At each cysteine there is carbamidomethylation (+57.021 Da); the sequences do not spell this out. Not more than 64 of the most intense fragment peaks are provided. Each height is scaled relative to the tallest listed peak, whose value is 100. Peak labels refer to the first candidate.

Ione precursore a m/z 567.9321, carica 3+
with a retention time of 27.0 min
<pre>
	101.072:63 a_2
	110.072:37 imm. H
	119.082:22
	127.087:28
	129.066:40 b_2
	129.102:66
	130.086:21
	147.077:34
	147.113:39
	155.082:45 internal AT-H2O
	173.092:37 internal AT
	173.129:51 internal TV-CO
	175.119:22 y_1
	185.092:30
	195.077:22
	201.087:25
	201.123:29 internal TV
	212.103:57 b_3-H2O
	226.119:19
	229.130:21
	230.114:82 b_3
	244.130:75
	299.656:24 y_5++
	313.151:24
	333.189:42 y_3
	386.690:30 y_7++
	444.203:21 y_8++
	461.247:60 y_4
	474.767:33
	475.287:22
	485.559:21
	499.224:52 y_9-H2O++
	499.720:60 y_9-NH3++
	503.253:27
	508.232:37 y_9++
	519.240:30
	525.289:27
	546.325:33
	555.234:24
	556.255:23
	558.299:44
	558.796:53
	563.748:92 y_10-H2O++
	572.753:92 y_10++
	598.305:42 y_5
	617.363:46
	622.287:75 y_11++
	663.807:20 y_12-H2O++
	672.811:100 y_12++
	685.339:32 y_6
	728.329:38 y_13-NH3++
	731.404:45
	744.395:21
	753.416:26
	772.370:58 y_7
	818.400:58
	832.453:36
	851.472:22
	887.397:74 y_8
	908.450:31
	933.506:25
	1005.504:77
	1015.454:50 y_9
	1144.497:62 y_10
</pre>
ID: GATQTVEQDSSHQTGR
Probability: 0.99
Next best: -
Explained intensity: 57%
Taxon: Homo sapiens
Precursor neutral mass: 1700.774 Da

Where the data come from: The origin of the sample is Homo sapiens. Sample conditions: material: stimulated saliva; extract: LysC and trypsin digest; method: nano-LC C18 reversed phase, Q Exactive HF, top12 DDA HCD. MS/MS fragmentation: HCD.